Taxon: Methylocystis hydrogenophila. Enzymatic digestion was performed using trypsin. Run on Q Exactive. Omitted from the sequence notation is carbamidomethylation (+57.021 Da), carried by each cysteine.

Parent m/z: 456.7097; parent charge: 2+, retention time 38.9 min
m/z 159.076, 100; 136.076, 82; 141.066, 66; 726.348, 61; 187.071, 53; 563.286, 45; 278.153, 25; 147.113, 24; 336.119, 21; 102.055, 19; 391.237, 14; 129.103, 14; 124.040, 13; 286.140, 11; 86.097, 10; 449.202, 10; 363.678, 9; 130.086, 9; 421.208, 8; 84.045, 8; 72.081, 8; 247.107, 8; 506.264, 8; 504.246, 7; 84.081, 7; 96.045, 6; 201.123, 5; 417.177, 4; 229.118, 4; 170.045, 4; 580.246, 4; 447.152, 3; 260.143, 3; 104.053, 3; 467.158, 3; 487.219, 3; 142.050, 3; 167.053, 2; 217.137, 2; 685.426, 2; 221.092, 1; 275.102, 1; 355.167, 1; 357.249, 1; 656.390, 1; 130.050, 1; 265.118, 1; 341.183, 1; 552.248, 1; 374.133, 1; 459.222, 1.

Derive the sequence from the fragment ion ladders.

Taking the precursor at m/z 456.7097 with its charge of 2+, we get a neutral mass of 911.405 Da.

The y series goes from the C-terminus, and its starting value is water plus a proton (19.018):
y1 147.113: +128.095 = K
y2 278.153: +131.040 = M
y3 391.237: +113.084 = L/I
y4 506.264: +115.027 = D
y5 563.286: +57.022 = G
y6 726.348: +163.062 = Y
Mass difference, last y ion to MH+: 186.06 = possibly W, or A + D, or E + G (order not shown)

Result: {186.06}YGDLMK, incomplete where a mass is shown. Any L could be I.

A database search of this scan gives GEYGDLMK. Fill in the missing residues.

186.06: GE, 186.064 by calculation
Calculated mass 911.406 Da; observed 911.405 Da.

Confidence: 99%
Marked peaks: 159.08 a_2 | 136.08 Imm-Y | 726.35 y_6 | 187.07 b_2 | 563.29 y_5 | 278.15 y_2 | 147.11 y_1 | 336.12 int. YGD | 102.06 Imm-E | 391.24 y_3 | 129.10 y_1-H2O | 286.14 int. GDL | 86.10 Imm-L/I | 449.20 int. YGDL | 363.68 y_6++ | 130.09 y_1-NH3 | 84.05 Imm-E-H2O | 506.26 y_4 | 84.08 Imm-K-NH3 | 201.12 int. DL-CO | 417.18 int. GDLM | 229.12 int. DL | 260.14 y_2-H2O | 104.05 Imm-M | 221.09 int. YG | 355.17 y_6-NH3++